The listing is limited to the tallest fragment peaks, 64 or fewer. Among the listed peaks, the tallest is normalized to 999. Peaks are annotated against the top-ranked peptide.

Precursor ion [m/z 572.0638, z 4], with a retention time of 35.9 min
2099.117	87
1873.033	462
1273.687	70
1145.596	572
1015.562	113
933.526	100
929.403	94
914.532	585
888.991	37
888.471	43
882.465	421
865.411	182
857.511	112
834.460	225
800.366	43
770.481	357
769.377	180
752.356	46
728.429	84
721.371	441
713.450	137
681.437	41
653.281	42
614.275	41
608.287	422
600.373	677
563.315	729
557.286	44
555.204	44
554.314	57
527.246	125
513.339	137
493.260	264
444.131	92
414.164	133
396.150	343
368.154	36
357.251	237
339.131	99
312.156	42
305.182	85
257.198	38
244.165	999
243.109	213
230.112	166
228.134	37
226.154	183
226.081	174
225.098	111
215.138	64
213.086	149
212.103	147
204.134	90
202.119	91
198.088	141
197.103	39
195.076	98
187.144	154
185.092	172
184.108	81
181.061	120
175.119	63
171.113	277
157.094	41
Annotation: 171.113 b2; 204.134 y2; 305.182 y3; 312.156 int(PDV); 493.260 y5; 608.287 y6; 721.371 y7; 834.460 y8; 888.471 b17-NH3 2+; 933.526 y9; 1145.596 y11; 1273.687 y12; 1873.033 y18
Suggested sequence: AVQNPSSSIKKPDVLLDSTTGK
Assignment confidence: 99%
Other possibilities: -
Mods: none
Mass error: -0.6 ppm
Intensity explained: 26%
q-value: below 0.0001
Measured neutral mass: 2284.226 Da
Residues the ladder does not order: A1-V2, Q3-N4, P5-K10, P12-D13, S18-T19, G21-K22
Further peaks fit a co-eluting peptide: QTGSGLSGVLPK, charge 2, m/z 572.32; its peaks: 230.112 b2; 244.165 y2; 357.251 y3; 513.339 y5; 600.373 y6; 713.450 y7; 770.481 y8; 857.511 y9; 914.532 y10

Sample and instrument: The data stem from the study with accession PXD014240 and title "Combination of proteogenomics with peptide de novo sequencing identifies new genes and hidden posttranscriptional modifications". Species of origin: Sordaria macrospora. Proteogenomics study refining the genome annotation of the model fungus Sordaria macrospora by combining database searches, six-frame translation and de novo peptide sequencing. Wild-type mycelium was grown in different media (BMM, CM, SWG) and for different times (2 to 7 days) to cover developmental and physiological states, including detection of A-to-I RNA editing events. The sample: strain: R19027 (wild type); genotype: wild type; genome: PRJNA391581; material: mycelium; time: 7 days; medium: BMM liquid medium; method: trypsin digestion, pH 8. Cleavage enzyme: trypsin.